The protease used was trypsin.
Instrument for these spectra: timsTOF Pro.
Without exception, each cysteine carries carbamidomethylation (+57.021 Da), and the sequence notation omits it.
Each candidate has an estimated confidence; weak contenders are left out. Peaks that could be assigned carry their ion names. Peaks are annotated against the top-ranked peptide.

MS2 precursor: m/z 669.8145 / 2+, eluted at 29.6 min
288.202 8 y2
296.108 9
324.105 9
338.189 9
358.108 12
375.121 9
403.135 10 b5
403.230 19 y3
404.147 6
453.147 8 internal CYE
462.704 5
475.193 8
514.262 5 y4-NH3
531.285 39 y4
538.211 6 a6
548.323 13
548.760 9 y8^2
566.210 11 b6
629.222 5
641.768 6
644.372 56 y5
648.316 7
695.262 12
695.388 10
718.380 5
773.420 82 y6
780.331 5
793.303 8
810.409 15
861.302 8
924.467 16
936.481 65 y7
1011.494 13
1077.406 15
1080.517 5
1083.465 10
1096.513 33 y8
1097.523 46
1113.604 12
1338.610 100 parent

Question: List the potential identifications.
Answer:
* GGGACYELQDLR [high]

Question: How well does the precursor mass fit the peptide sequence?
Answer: Error +8.2 ppm vs. calculated m/z 669.8090.